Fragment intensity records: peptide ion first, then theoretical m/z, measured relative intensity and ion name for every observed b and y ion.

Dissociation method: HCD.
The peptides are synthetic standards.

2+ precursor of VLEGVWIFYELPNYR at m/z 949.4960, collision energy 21
mz = 175.119 h = 68 annotation = y1
mz = 213.160 h = 115 annotation = b2
mz = 342.202 h = 68 annotation = b3
mz = 399.224 h = 151 annotation = b4
mz = 498.292 h = 298 annotation = b5
mz = 549.278 h = 1000 annotation = y4
mz = 662.362 h = 308 annotation = y5
mz = 684.372 h = 355 annotation = b6
mz = 791.405 h = 258 annotation = y6
mz = 797.456 h = 299 annotation = b7
mz = 843.420 h = 90 annotation = y13^2+
mz = 944.524 h = 188 annotation = b8
mz = 954.468 h = 406 annotation = y7
mz = 1101.536 h = 780 annotation = y8
mz = 1107.587 h = 113 annotation = b9
mz = 1214.620 h = 419 annotation = y9
mz = 1236.630 h = 125 annotation = b10
mz = 1349.714 h = 160 annotation = b11
mz = 1400.700 h = 640 annotation = y10
mz = 1556.790 h = 53 annotation = y12

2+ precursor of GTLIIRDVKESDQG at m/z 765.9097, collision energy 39
mz = 159.076 h = 224 annotation = b2
mz = 204.098 h = 231 annotation = y2
mz = 272.160 h = 458 annotation = b3
mz = 385.245 h = 285 annotation = b4
mz = 563.335 h = 166 annotation = b10^2+
mz = 606.851 h = 103 annotation = b11^2+
mz = 654.430 h = 182 annotation = b6
mz = 769.457 h = 1000 annotation = b7
mz = 868.525 h = 367 annotation = b8
mz = 996.620 h = 552 annotation = b9
mz = 1033.491 h = 152 annotation = y9
mz = 1125.663 h = 186 annotation = b10
mz = 1146.575 h = 179 annotation = y10
mz = 1212.695 h = 68 annotation = b11
mz = 1259.659 h = 115 annotation = y11
mz = 1327.722 h = 222 annotation = b12

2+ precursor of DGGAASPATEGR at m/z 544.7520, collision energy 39
mz = 173.056 h = 214 annotation = b2
mz = 175.119 h = 125 annotation = y1
mz = 230.077 h = 524 annotation = b3
mz = 232.140 h = 215 annotation = y2
mz = 301.114 h = 131 annotation = b4
mz = 315.664 h = 114 annotation = y6^2+
mz = 359.180 h = 12 annotation = y7^2+
mz = 361.183 h = 47 annotation = y3
mz = 372.151 h = 50 annotation = b5
mz = 430.217 h = 16 annotation = y9^2+
mz = 462.231 h = 143 annotation = y4
mz = 533.268 h = 150 annotation = y5
mz = 630.321 h = 1000 annotation = y6
mz = 717.353 h = 574 annotation = y7
mz = 788.390 h = 434 annotation = y8
mz = 859.427 h = 115 annotation = y9
mz = 916.448 h = 66 annotation = y10
mz = 973.470 h = 32 annotation = y11

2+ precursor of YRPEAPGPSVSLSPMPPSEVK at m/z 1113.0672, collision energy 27
mz = 246.181 h = 135 annotation = y2
mz = 320.172 h = 162 annotation = b2
mz = 546.267 h = 99 annotation = b4
mz = 559.309 h = 90 annotation = y5
mz = 617.304 h = 229 annotation = b5
mz = 656.361 h = 1000 annotation = y6
mz = 884.455 h = 156 annotation = y8
mz = 971.487 h = 127 annotation = y9
mz = 990.480 h = 96 annotation = b19^2+
mz = 1040.014 h = 186 annotation = b20^2+
mz = 1341.680 h = 243 annotation = b13
mz = 1569.773 h = 850 annotation = b15
mz = 1608.830 h = 120 annotation = y16
mz = 1905.963 h = 124 annotation = y19

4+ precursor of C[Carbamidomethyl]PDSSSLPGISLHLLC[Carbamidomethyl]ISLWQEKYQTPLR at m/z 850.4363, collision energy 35
mz = 175.119 h = 659 annotation = y1
mz = 258.091 h = 78 annotation = b2
mz = 373.118 h = 485 annotation = b3
mz = 385.256 h = 376 annotation = y3
mz = 453.264 h = 137 annotation = y7^2+
mz = 460.150 h = 154 annotation = b4
mz = 486.303 h = 330 annotation = y4
mz = 547.182 h = 69 annotation = b5
mz = 614.362 h = 487 annotation = y5
mz = 674.854 h = 90 annotation = y10^2+
mz = 676.319 h = 102 annotation = b13^2+
mz = 683.371 h = 81 annotation = y16^3+
mz = 731.396 h = 80 annotation = y11^2+
mz = 747.298 h = 162 annotation = b7
mz = 774.912 h = 137 annotation = y12^2+
mz = 777.425 h = 1000 annotation = y6
mz = 789.403 h = 89 annotation = b15^2+
mz = 884.816 h = 100 annotation = y22^3+
mz = 905.520 h = 519 annotation = y7
mz = 911.469 h = 114 annotation = y14^2+
mz = 968.011 h = 109 annotation = y15^2+
mz = 980.532 h = 70 annotation = y25^3+
mz = 1024.553 h = 170 annotation = y16^2+
mz = 1034.563 h = 613 annotation = y8
mz = 1093.083 h = 153 annotation = y17^2+
mz = 1162.621 h = 575 annotation = y9
mz = 1326.720 h = 174 annotation = y22^2+
mz = 1348.701 h = 355 annotation = y10
mz = 1461.785 h = 109 annotation = y11
mz = 1548.817 h = 185 annotation = y12

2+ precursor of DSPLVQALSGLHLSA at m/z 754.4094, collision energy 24
mz = 177.087 h = 55 annotation = y2
mz = 413.203 h = 254 annotation = b4
mz = 427.230 h = 137 annotation = y4
mz = 512.271 h = 372 annotation = b5
mz = 597.336 h = 192 annotation = y6
mz = 653.380 h = 1000 annotation = y13^2+
mz = 666.370 h = 79 annotation = b13^2+
mz = 684.367 h = 254 annotation = y7
mz = 709.886 h = 361 annotation = b14^2+
mz = 711.367 h = 176 annotation = b7
mz = 797.452 h = 208 annotation = y8
mz = 824.451 h = 139 annotation = b8
mz = 868.489 h = 269 annotation = y9
mz = 911.483 h = 95 annotation = b9
mz = 996.547 h = 364 annotation = y10
mz = 1095.616 h = 181 annotation = y11

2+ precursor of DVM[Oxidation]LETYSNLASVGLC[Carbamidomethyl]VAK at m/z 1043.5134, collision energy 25
mz = 147.113 h = 32 annotation = y1
mz = 215.103 h = 25 annotation = b2
mz = 218.150 h = 146 annotation = y2
mz = 317.218 h = 88 annotation = y3
mz = 362.138 h = 642 annotation = b3
mz = 475.222 h = 292 annotation = b4
mz = 477.249 h = 267 annotation = y4
mz = 590.333 h = 82 annotation = y5
mz = 604.265 h = 252 annotation = b5
mz = 647.354 h = 1000 annotation = y6
mz = 705.312 h = 219 annotation = b6
mz = 746.423 h = 225 annotation = y7
mz = 833.455 h = 562 annotation = y8
mz = 868.376 h = 116 annotation = b7
mz = 904.492 h = 641 annotation = y9
mz = 936.466 h = 78 annotation = y17^2+
mz = 955.408 h = 82 annotation = b8
mz = 1017.576 h = 205 annotation = y10
mz = 1131.619 h = 294 annotation = y11
mz = 1182.535 h = 383 annotation = b10
mz = 1218.651 h = 772 annotation = y12
mz = 1253.572 h = 186 annotation = b11
mz = 1381.714 h = 525 annotation = y13
mz = 1482.762 h = 725 annotation = y14
mz = 1611.805 h = 337 annotation = y15
mz = 1724.889 h = 181 annotation = y16

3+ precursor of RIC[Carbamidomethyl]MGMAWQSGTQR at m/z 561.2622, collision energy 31
mz = 175.119 h = 202 annotation = y1
mz = 303.178 h = 110 annotation = y2
mz = 309.646 h = 42 annotation = b5^2+
mz = 404.225 h = 40 annotation = y3
mz = 430.223 h = 51 annotation = b3
mz = 461.247 h = 231 annotation = y4
mz = 503.725 h = 44 annotation = b8^2+
mz = 548.279 h = 965 annotation = y5
mz = 618.285 h = 265 annotation = b5
mz = 676.337 h = 609 annotation = y6
mz = 749.326 h = 449 annotation = b6
mz = 820.363 h = 1000 annotation = b7
mz = 862.417 h = 171 annotation = y7
mz = 933.454 h = 46 annotation = y8
mz = 1006.442 h = 200 annotation = b8

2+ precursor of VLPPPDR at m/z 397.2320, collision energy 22
mz = 175.119 h = 9 annotation = y1
mz = 213.160 h = 91 annotation = b2
mz = 242.629 h = 35 annotation = y4^2+
mz = 291.156 h = 1000 annotation = y5^2+
mz = 310.213 h = 1 annotation = b3
mz = 347.698 h = 9 annotation = y6^2+
mz = 387.199 h = 15 annotation = y3
mz = 484.251 h = 51 annotation = y4
mz = 581.304 h = 310 annotation = y5

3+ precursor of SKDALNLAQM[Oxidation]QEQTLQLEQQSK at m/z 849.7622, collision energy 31
mz = 147.113 h = 786 annotation = y1
mz = 216.134 h = 574 annotation = b2
mz = 234.145 h = 572 annotation = y2
mz = 362.203 h = 469 annotation = y3
mz = 490.262 h = 469 annotation = y4
mz = 515.282 h = 668 annotation = b5
mz = 619.305 h = 879 annotation = y5
mz = 629.325 h = 375 annotation = b6
mz = 732.389 h = 997 annotation = y6
mz = 742.409 h = 871 annotation = b7
mz = 813.446 h = 573 annotation = b8
mz = 844.420 h = 607 annotation = b15^2+
mz = 860.447 h = 712 annotation = y7
mz = 941.505 h = 268 annotation = b9
mz = 973.531 h = 1000 annotation = y8
mz = 1074.579 h = 684 annotation = y9
mz = 1202.638 h = 306 annotation = y10

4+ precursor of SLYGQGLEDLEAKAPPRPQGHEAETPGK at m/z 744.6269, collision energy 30
mz = 147.113 h = 144 annotation = y1
mz = 201.123 h = 571 annotation = b2
mz = 204.134 h = 169 annotation = y2
mz = 301.187 h = 1000 annotation = y3
mz = 364.187 h = 89 annotation = b3
mz = 402.235 h = 276 annotation = y4
mz = 421.208 h = 29 annotation = b4
mz = 531.277 h = 41 annotation = y5
mz = 549.267 h = 26 annotation = b5
mz = 567.301 h = 22 annotation = y16^3+
mz = 590.980 h = 22 annotation = y17^3+
mz = 602.314 h = 97 annotation = y6
mz = 671.689 h = 35 annotation = y19^3+
mz = 702.355 h = 75 annotation = y13^2+
mz = 702.854 h = 29 annotation = b13^2+
mz = 710.031 h = 113 annotation = y20^3+
mz = 731.357 h = 53 annotation = y7
mz = 738.372 h = 58 annotation = b14^2+
mz = 750.881 h = 795 annotation = y14^2+
mz = 753.045 h = 114 annotation = y21^3+
mz = 786.400 h = 520 annotation = y15^2+
mz = 786.899 h = 303 annotation = b15^2+
mz = 790.740 h = 59 annotation = y22^3+
mz = 792.064 h = 22 annotation = b22^3+
mz = 809.747 h = 413 annotation = y23^3+
mz = 835.425 h = 26 annotation = b16^2+
mz = 848.415 h = 42 annotation = b8
mz = 850.447 h = 189 annotation = y16^2+
mz = 852.433 h = 81 annotation = y24^3+
mz = 871.440 h = 409 annotation = y25^3+
mz = 885.966 h = 290 annotation = y17^2+
mz = 925.437 h = 51 annotation = y9
mz = 925.795 h = 253 annotation = y26^3+
mz = 950.487 h = 170 annotation = y18^2+
mz = 1007.029 h = 106 annotation = y19^2+
mz = 1064.543 h = 210 annotation = y20^2+
mz = 1129.064 h = 207 annotation = y21^2+
mz = 1150.549 h = 52 annotation = y11
mz = 1214.117 h = 142 annotation = y23^2+
mz = 1500.755 h = 52 annotation = y14

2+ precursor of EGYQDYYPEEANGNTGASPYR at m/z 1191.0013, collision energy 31
mz = 175.119 h = 37 annotation = y1
mz = 187.071 h = 26 annotation = b2
mz = 338.182 h = 6 annotation = y2
mz = 350.135 h = 99 annotation = b3
mz = 435.235 h = 139 annotation = y3
mz = 478.193 h = 55 annotation = b4
mz = 522.267 h = 100 annotation = y4
mz = 593.220 h = 77 annotation = b5
mz = 593.304 h = 21 annotation = y5
mz = 650.326 h = 77 annotation = y6
mz = 731.831 h = 46 annotation = y14^2+
mz = 751.373 h = 59 annotation = y7
mz = 756.284 h = 84 annotation = b6
mz = 813.363 h = 27 annotation = y15^2+
mz = 865.416 h = 28 annotation = y8
mz = 919.347 h = 46 annotation = b7
mz = 922.438 h = 96 annotation = y9
mz = 1036.481 h = 103 annotation = y10
mz = 1107.518 h = 150 annotation = y11
mz = 1236.560 h = 91 annotation = y12
mz = 1365.603 h = 38 annotation = y13
mz = 1462.656 h = 1000 annotation = y14
mz = 1625.719 h = 176 annotation = y15
mz = 1788.782 h = 42 annotation = y16
mz = 1903.809 h = 27 annotation = y17